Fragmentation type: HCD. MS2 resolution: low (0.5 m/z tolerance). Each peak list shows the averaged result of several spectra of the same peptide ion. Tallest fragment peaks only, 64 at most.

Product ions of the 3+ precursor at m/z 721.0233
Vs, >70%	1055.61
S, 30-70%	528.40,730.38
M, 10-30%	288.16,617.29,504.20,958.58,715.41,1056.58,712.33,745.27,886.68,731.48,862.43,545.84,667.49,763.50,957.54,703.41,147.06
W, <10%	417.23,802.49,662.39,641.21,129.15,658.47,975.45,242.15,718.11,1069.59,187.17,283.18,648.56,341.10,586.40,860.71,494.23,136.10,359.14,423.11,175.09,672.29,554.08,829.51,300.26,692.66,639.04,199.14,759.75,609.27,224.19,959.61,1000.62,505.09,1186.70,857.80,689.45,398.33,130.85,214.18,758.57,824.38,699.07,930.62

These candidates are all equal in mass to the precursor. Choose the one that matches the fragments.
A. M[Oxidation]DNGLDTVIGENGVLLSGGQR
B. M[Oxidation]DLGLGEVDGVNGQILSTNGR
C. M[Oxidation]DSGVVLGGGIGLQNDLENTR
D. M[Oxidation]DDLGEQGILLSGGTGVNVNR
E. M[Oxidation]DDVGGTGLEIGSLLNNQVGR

M[Oxidation]DNGLDTVIGENGVLLSGGQR, choice A. b and y ions matched: 13 for A, 4 for B, 2 for C, 6 for D and 4 for E.

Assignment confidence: confident
Ion assignments: y_1 at 175.09, y_4 at 417.23, y_5 at 504.20, y_6 at 617.29, y_7 at 730.38, y_9 at 886.68, y_10 at 1000.62, y_12 at 1186.70, b_6 at 662.39, b_7 at 763.50, b_8 at 862.43, b_9 at 975.45, b_3-H2O at 359.14, b_7-H2O at 745.27, b_9-H2O at 957.54, precursor-H2O+++ at 715.41, y_5 iso1 at 505.09, y_7 iso1 at 731.48